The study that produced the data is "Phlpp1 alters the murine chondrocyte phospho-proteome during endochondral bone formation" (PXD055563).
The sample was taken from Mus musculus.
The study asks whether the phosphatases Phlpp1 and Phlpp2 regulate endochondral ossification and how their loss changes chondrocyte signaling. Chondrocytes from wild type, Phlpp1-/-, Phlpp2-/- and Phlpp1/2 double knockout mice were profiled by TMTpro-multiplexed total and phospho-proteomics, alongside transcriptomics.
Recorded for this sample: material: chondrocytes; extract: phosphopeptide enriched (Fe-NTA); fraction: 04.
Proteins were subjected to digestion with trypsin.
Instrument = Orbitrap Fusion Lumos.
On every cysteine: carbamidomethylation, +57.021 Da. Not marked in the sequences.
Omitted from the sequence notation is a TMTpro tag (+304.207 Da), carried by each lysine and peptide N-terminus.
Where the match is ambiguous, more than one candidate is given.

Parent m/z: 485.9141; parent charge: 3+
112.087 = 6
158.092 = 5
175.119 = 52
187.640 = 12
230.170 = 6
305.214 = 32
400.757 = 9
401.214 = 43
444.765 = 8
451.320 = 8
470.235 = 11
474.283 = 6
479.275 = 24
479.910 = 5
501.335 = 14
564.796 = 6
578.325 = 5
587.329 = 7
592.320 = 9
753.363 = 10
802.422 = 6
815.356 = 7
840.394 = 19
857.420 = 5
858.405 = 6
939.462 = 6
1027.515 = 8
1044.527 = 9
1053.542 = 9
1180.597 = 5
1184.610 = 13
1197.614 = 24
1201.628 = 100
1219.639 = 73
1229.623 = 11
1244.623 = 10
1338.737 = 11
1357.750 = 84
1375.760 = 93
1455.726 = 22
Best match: PVSGSRS[Phospho]PER 0.85; none of these 0.15
PTMs: phosphorylation on S7
Explained intensity: 29%
Backbone bonds with an ion: 4 of 9
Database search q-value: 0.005
Source protein: NF-kappa-B-activating protein (Nkap, Q9D0F4)
Fragment matches: y(1) = 175.12 | y(3) = 401.21 | b(2) = 501.34 | b(6)++ = 444.77 | y(1)-NH3 = 158.09 | y(4)-H3PO4 = 470.24 | y(8)-H3PO4 = 857.42 | b(7)-H3PO4++ = 479.28 | b(9)-H3PO4++ = 592.32 | prec-H2O+++ = 479.91 | prec = 1455.73 | immonium R-NH3 = 112.09 | whole tag = 305.21